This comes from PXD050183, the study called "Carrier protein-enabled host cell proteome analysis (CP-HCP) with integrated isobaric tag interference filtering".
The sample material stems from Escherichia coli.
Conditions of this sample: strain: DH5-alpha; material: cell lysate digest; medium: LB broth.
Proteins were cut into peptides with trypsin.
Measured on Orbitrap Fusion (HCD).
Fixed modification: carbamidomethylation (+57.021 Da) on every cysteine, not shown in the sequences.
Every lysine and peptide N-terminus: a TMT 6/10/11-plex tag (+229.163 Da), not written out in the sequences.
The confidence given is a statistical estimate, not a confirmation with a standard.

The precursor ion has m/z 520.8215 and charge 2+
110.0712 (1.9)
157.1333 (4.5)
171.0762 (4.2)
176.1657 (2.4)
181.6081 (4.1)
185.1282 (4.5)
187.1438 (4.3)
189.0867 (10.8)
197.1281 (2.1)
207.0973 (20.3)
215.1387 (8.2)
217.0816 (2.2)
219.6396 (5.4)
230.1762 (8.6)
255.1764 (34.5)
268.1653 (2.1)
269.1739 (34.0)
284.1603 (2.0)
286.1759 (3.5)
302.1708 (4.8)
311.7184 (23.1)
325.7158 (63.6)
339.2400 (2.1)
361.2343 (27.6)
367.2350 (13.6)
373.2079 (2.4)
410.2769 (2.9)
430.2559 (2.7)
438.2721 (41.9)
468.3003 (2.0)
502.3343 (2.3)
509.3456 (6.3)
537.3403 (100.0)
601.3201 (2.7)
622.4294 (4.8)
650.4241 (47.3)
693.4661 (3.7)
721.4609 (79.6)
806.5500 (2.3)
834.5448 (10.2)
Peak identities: 110.0712 = imm(H); 157.1333 = internal IA-CO; 185.1282 = internal IA; 187.1438 = internal LT-CO; 189.0867 = y2-H2O; 197.1281 = internal LT-H2O; 207.0973 = y2; 215.1387 = internal LT; 268.1653 = internal ALT-H2O; 286.1759 = internal ALT; 302.1708 = y3-H2O; 325.7158 = b4++; 339.2400 = a1; 361.2343 = b5++; 367.2350 = b1; 373.2079 = y4-H2O; 410.2769 = a2; 438.2721 = b2; 468.3003 = b7++; 509.3456 = a3; 537.3403 = b3; 622.4294 = a4; 650.4241 = b4; 693.4661 = a5; 721.4609 = b5; 806.5500 = a6; 834.5448 = b6
Candidate peptides:
1. HAVIALTS (99%)
PTMs: only the fixed ones | Formula: C44[13C]4H82N11[15N]O13 | Calculated monoisotopic mass: 1039.6229 Da | Error: +5.3 ppm | Share of listed intensity explained: 79% | Backbone bonds with an ion: 7 of 7 | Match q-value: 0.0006 | Source protein: Small ribosomal subunit protein uS13 (rpsM, P0A7T1) | Protein positions: 14-21 | Taxon: Escherichia coli | Cleavage: one end was not made by the enzyme